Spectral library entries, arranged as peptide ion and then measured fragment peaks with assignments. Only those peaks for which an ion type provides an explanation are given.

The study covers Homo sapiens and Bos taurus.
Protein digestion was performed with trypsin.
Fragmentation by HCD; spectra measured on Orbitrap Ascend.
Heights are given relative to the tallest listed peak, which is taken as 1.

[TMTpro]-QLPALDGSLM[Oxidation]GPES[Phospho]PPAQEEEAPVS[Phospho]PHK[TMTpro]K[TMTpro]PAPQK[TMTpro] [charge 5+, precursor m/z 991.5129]
305.212[0.152] whole tag
397.205[0.140] PALD internal
433.269[0.478] b1
451.316[0.189] y1
546.352[1.000] b2
648.411[0.251] y9+++
648.746[0.343] y9+++ isotope
676.426[0.293] y3
714.441[0.647] b4
827.525[0.240] b5
844.514[0.355] y5
942.550[0.327] b6
972.115[0.238] y9++
999.572[0.123] b7
1053.242[0.178] y20+++
1068.591[0.279] b8-H2O
1086.601[0.304] b8
1104.689[0.134] y12-H3PO4++
1181.669[0.132] b9-H2O
1199.688[0.290] b9
1346.718[0.271] b10
1403.746[0.181] b11
Confidence: almost certain

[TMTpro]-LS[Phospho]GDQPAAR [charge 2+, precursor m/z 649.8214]
158.091[0.021] y1-NH3
175.118[0.084] y1
229.128[0.016] y2-NH3
305.212[0.033] whole tag
390.299[0.012] a1
397.216[0.020] y4-NH3
414.243[0.046] y4
418.295[0.028] b1
487.314[0.027] b2-H3PO4
525.274[0.039] y5-NH3
542.300[0.194] y5
600.831[1.000] precursor-H3PO4++
640.814[0.019] precursor-H2O++
659.363[0.115] b4-H3PO4
714.346[0.036] y7
757.341[0.022] b4
783.368[0.014] y8-H3PO4
787.420[0.047] b5-H3PO4
885.401[0.016] b5
Confidence: almost certain

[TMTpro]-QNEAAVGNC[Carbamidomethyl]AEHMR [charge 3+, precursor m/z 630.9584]
175.116[0.089] y1
244.092[0.081] NE internal
433.268[0.213] b1
443.209[0.079] y3
487.692[0.181] y8++
537.228[0.228] y9++
547.307[0.235] b2
572.255[0.122] y4
624.947[0.127] precursor-H2O+++
625.290[0.227] precursor-NH3+++
676.353[0.319] b3
747.389[0.354] b4
803.309[0.117] y6
818.417[0.714] b5
974.379[1.000] y8
1073.435[0.237] y9
1144.464[0.252] y10
1215.513[0.074] y11
Confidence: almost certain

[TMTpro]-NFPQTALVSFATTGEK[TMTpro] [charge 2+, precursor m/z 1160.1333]
419.249[0.427] b1
451.319[0.567] y1
538.326[0.367] a2
566.328[1.000] b2
637.380[0.271] y3
791.449[0.211] b4
839.479[0.235] y5
892.476[0.239] b5
910.521[0.175] y6
963.518[0.294] b6
1076.599[0.603] b7
1144.600[0.564] y8
1151.649[0.898] precursor-NH3++
1175.673[0.639] b8
1243.686[0.190] y9
1356.793[0.237] y10
1480.810[0.183] b11
1753.951[0.572] y14
Confidence: almost certain